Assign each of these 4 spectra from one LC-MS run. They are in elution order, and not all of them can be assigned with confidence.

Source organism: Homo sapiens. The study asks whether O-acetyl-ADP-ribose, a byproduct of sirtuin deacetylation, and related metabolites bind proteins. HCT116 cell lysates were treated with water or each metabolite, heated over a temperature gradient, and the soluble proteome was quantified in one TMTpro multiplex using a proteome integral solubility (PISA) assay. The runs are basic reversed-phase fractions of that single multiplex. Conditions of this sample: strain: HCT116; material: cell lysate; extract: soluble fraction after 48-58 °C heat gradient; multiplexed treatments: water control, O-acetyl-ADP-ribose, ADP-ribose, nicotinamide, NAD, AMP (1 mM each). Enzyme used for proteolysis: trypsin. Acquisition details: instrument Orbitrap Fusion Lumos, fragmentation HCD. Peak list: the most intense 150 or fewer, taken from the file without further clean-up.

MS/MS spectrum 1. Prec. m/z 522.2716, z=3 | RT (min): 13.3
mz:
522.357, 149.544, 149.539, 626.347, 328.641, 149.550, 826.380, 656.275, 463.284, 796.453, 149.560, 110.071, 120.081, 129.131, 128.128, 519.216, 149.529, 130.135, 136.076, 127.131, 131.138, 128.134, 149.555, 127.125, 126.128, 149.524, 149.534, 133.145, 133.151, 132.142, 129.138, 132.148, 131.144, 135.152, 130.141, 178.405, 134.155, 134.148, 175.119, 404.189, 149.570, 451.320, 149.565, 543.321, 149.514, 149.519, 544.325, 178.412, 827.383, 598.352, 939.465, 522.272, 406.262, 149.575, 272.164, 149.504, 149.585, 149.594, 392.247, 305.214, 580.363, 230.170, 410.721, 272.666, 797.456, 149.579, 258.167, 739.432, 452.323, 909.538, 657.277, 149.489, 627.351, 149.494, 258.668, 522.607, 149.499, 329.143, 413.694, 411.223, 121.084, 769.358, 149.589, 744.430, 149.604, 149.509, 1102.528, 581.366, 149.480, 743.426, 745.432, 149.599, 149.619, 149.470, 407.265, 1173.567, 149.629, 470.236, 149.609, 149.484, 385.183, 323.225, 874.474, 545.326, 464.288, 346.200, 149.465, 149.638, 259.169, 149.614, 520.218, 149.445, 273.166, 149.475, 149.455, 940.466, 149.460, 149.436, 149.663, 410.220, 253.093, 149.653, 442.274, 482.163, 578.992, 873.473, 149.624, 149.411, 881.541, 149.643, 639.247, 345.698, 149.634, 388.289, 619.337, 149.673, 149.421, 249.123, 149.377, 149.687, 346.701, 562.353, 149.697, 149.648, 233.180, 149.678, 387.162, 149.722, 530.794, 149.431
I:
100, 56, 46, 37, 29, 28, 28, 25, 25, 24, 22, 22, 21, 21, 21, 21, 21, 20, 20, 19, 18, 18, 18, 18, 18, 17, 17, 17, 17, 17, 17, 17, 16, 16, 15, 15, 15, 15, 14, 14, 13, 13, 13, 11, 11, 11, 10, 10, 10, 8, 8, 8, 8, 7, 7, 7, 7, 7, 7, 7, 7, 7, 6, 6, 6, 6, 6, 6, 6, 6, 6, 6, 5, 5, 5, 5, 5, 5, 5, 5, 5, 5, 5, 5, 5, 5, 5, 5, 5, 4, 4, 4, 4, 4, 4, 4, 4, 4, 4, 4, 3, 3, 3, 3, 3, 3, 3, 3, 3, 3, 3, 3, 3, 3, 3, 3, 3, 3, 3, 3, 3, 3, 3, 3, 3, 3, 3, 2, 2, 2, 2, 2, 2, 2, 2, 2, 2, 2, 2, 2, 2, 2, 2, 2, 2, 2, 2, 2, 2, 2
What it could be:
1. (+304.21)-SAYLGLHDNDR: 99%
Backbone bonds with an ion: 9 of 10
Annotation: 626.347 b3 | 328.641 y5^2 | 826.380 y7 | 656.275 y5 | 463.284 b2 | 796.453 b5 | 110.071 immonium H | 129.131 reporter ion | 128.128 reporter ion | 519.216 y4 | 130.135 reporter ion | 136.076 immonium Y | 127.131 reporter ion | 131.138 reporter ion | 128.134 reporter ion | 127.125 reporter ion | 126.128 reporter ion | 133.145 reporter ion | 133.151 reporter ion | 132.142 reporter ion | 129.138 reporter ion | 132.148 reporter ion | 131.144 reporter ion | 135.152 reporter ion | 130.141 reporter ion | 134.155 reporter ion | 134.148 reporter ion | 175.119 y1 | 404.189 y3 | 827.383 y7 13C | 598.352 a3 | 939.465 y8 | 522.272 precursor^3 | 392.247 b1 | 305.214 whole tag | 797.456 b5 13C | 739.432 b4 | 909.538 b6 | 657.277 y5 13C | 627.351 b3 13C | 522.607 precursor^3 13C | 329.143 y5^2 13C | 413.694 y7^2 | 769.358 y6 | 1102.528 y9 | 1173.567 y10 | 470.236 y8^2 | 385.183 y6^2 | 464.288 b2 13C | 520.218 y4 13C | 940.466 y8 13C | 482.163 int. HDND | 881.541 a6 | 639.247 y5-17 | 387.162 y3-17

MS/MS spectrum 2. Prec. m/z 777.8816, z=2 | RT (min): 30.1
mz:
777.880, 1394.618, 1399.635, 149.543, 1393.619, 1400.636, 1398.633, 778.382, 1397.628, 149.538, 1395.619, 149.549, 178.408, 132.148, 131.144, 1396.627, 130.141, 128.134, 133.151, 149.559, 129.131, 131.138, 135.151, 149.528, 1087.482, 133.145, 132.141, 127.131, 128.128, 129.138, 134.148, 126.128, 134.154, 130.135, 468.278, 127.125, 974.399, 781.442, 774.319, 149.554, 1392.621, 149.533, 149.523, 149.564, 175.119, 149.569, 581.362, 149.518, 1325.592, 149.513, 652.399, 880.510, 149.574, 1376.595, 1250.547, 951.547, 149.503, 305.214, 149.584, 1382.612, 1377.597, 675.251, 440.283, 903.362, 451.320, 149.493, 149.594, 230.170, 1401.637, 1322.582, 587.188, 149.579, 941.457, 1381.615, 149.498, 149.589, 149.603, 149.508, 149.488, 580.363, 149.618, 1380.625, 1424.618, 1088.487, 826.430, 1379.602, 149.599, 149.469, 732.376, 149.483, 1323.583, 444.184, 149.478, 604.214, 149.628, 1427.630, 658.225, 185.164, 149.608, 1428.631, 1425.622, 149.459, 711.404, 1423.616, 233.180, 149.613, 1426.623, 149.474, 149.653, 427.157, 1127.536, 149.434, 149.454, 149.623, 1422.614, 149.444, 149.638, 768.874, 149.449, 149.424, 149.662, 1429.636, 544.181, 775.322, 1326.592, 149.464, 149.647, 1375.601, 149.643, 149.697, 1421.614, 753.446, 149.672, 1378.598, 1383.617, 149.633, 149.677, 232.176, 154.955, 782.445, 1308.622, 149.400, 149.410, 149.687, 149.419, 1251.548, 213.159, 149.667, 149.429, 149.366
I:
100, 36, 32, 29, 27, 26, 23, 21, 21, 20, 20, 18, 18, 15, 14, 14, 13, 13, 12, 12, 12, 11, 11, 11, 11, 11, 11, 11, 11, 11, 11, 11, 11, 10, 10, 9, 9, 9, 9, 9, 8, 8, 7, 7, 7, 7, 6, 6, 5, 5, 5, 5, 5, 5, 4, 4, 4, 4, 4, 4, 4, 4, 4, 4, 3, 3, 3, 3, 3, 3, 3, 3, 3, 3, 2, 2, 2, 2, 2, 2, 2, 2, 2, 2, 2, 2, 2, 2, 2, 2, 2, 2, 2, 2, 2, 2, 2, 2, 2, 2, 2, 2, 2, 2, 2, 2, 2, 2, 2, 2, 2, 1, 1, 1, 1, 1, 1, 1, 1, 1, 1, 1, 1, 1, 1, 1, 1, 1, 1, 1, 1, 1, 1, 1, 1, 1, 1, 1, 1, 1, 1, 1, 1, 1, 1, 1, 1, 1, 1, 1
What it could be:
1. (+304.21)-YLAEVAC(+57.02)GD(-18.01)DR: 45%
2. (+304.21)-YLAEVAC(+57.02)GDD(-18.01)R: 45%
Taxon: Homo sapiens
Annotation under the best match: 777.880 precursor^2 | 778.382 precursor^2 13C | 132.148 reporter ion | 131.144 reporter ion | 130.141 reporter ion | 128.134 reporter ion | 133.151 reporter ion | 129.131 reporter ion | 131.138 reporter ion | 135.151 reporter ion | 1087.482 y10 | 133.145 reporter ion | 132.141 reporter ion | 127.131 reporter ion | 128.128 reporter ion | 129.138 reporter ion | 134.148 reporter ion | 126.128 reporter ion | 134.154 reporter ion | 130.135 reporter ion | 468.278 b1 | 127.125 reporter ion | 974.399 y9 | 781.442 b4 | 774.319 y7 | 175.119 y1 | 581.362 b2 | 652.399 b3 | 880.510 b5 | 951.547 b6 | 305.214 whole tag | 675.251 y6 | 440.283 a1 | 903.362 y8 | 587.188 y5-17 | 1088.487 y10 13C | 444.184 y4 | 604.214 y5 | 658.225 y6-17 | 427.157 y4-17 | 768.874 precursor-18^2 | 775.322 y7 13C | 753.446 a4 | 782.445 b4 13C

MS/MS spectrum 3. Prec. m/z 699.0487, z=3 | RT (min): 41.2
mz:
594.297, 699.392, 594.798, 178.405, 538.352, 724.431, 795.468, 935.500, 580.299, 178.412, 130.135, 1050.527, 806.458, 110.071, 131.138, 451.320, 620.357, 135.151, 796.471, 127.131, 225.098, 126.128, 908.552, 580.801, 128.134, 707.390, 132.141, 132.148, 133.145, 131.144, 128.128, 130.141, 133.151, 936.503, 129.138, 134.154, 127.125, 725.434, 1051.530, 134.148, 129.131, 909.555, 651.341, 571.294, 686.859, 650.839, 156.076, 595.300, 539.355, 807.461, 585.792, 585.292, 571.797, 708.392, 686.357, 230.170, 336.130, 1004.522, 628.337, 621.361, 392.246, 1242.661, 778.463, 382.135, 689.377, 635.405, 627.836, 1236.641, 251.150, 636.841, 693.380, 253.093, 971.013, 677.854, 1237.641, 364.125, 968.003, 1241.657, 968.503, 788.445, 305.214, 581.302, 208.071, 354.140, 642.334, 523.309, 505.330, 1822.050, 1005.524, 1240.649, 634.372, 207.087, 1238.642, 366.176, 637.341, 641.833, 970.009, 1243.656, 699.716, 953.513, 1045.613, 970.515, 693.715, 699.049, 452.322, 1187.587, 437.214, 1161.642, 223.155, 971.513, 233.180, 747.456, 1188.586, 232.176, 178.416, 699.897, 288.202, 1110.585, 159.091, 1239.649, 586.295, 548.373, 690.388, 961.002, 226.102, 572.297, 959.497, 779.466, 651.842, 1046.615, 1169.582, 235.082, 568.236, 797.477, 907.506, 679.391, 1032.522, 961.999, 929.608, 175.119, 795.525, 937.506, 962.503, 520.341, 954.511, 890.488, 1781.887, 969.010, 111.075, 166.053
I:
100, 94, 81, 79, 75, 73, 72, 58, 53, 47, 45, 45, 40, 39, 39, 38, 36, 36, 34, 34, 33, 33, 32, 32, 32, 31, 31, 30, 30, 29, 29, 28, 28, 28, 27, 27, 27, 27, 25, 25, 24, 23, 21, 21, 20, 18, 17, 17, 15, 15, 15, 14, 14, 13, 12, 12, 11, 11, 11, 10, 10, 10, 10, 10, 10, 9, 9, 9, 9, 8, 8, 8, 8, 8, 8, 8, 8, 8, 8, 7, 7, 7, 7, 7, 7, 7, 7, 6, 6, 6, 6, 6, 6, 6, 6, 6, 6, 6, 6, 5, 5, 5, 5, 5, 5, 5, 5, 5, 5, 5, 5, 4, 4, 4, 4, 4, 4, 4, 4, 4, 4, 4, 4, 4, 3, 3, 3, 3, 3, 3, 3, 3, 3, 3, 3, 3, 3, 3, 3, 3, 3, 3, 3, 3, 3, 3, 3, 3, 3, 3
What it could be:
1. (+304.21)-SIDSVEDHLAWSK(+304.21): 99%
Backbone bonds with an ion: 12 of 12 | Taxon: Homo sapiens
Annotation: 594.297 b8^2 | 594.798 b8^2 13C | 538.352 y2 | 724.431 y3 | 795.468 y4 | 935.500 b6 | 130.135 reporter ion | 1050.527 b7 | 806.458 b5 | 110.071 immonium H | 131.138 reporter ion | 451.320 y1 | 620.357 b3 | 135.151 reporter ion | 796.471 y4 13C | 127.131 reporter ion | 225.098 int. DH-28 | 126.128 reporter ion | 908.552 y5 | 128.134 reporter ion | 707.390 b4 | 132.141 reporter ion | 132.148 reporter ion | 133.145 reporter ion | 131.144 reporter ion | 128.128 reporter ion | 130.141 reporter ion | 133.151 reporter ion | 936.503 b6 13C | 129.138 reporter ion | 134.154 reporter ion | 127.125 reporter ion | 725.434 y3 13C | 1051.530 b7 13C | 134.148 reporter ion | 129.131 reporter ion | 909.555 y5 13C | 651.341 b9^2 13C | 686.859 b10^2 13C | 650.839 b9^2 | 595.300 b8^2 13C2 | 539.355 y2 13C | 807.461 b5 13C | 585.792 b8-18^2 13C | 585.292 b8-18^2 | 708.392 b4 13C | 686.357 b10^2 | 621.361 b3 13C | 392.246 b1 | 778.463 a5 | 382.135 int. EDH | 689.377 b4-18 | 251.150 int. HL | 253.093 int. DH | 364.125 int. EDH-18 | 788.445 b5-18 | 305.214 whole tag | 642.334 b9-18^2 13C | 523.309 y6^2 | 505.330 b2 | 366.176 int. DHL | 641.833 b9-18^2 | 1045.613 y6 | 699.049 precursor^3 | 452.322 y1 13C | 1187.587 b8 | 437.214 int. DHLA | 223.155 int. HL-28 | 1188.586 b8 13C | 159.091 immonium W | 586.295 b8-18^2 13C2 | 226.102 int. DH-28 13C | 779.466 a5 13C | 651.842 b9^2 13C2 | 1046.615 y6 13C | 1169.582 b8-18 | 797.477 y4 13C2 | 907.506 a6 | 679.391 a4 | 1032.522 b7-18 | 937.506 b6 13C2 | 520.341 y2-18 | 111.075 immonium H 13C

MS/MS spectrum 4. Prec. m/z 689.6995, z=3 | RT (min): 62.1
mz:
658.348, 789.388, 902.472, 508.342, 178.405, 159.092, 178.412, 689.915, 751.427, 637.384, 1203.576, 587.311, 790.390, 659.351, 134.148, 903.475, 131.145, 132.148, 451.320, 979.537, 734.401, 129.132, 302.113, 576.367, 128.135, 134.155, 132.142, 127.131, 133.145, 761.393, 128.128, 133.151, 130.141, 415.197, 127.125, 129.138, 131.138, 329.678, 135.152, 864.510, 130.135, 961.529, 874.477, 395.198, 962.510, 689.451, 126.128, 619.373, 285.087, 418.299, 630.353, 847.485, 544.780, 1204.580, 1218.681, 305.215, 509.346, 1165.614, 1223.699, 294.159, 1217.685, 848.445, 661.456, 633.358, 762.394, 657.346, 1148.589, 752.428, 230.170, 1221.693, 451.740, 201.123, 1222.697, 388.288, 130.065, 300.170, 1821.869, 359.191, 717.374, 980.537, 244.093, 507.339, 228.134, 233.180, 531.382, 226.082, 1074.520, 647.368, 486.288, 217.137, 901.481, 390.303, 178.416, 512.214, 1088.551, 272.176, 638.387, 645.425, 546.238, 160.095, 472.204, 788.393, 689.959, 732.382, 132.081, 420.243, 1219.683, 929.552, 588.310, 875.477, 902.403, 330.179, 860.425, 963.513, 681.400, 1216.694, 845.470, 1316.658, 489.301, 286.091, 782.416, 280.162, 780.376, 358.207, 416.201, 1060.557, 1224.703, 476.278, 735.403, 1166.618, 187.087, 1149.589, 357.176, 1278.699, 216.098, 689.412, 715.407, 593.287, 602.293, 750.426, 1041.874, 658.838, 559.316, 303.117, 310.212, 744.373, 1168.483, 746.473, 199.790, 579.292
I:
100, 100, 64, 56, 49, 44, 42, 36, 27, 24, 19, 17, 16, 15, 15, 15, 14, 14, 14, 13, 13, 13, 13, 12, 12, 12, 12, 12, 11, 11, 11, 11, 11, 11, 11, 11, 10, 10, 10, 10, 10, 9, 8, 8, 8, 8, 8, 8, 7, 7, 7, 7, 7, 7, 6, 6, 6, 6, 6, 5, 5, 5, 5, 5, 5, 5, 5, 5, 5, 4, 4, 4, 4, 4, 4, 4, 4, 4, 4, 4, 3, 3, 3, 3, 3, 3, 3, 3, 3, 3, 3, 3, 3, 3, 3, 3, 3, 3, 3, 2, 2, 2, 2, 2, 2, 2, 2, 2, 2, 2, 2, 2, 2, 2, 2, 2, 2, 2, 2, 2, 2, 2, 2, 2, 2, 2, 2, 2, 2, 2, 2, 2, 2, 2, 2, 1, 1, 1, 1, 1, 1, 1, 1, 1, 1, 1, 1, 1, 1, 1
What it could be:
1. (+304.21)-D(-18.01)GQAMLWDLNEGK(+304.21): 55%
Annotation: 658.348 b4 | 789.388 b5 | 902.472 b6 | 508.342 y2 | 159.092 immonium W | 751.427 y4 | 637.384 y3 | 1203.576 b8 | 587.311 b3 | 790.390 b5 13C | 659.351 b4 13C | 134.148 reporter ion | 903.475 b6 13C | 131.145 reporter ion | 132.148 reporter ion | 451.320 y1 | 979.537 y6 | 734.401 y4-17 | 129.132 reporter ion | 302.113 int. WD | 128.135 reporter ion | 134.155 reporter ion | 132.142 reporter ion | 127.131 reporter ion | 133.145 reporter ion | 761.393 a5 | 128.128 reporter ion | 133.151 reporter ion | 130.141 reporter ion | 415.197 int. LWD | 127.125 reporter ion | 129.138 reporter ion | 131.138 reporter ion | 135.152 reporter ion | 864.510 y5 | 130.135 reporter ion | 961.529 y6-18 | 874.477 a6 | 962.510 y6-17 | 126.128 reporter ion | 619.373 y3-18 | 630.353 a4 | 847.485 y5-17 | 1204.580 b8 13C | 305.215 whole tag | 509.346 y2 13C | 1165.614 y7 | 762.394 a5 13C | 1148.589 y7-17 | 752.428 y4 13C | 300.170 int. LW | 980.537 y6 13C | 244.093 int. NE | 228.134 int. LN | 226.082 int. NE-18 | 1088.551 b7 | 272.176 int. LW-28 | 638.387 y3 13C | 546.238 int. MLWD | 160.095 immonium W 13C | 472.204 int. DLNE | 732.382 y10-17^2 | 588.310 b3 13C | 875.477 a6 13C | 963.513 y6-17 13C | 1316.658 b9 | 416.201 int. LWD 13C | 1060.557 a7 | 735.403 y4-17 13C | 1166.618 y7 13C | 1149.589 y7-17 13C | 357.176 int. LNE | 1278.699 y8 | 216.098 int. NE-28 | 559.316 a3 | 303.117 int. WD 13C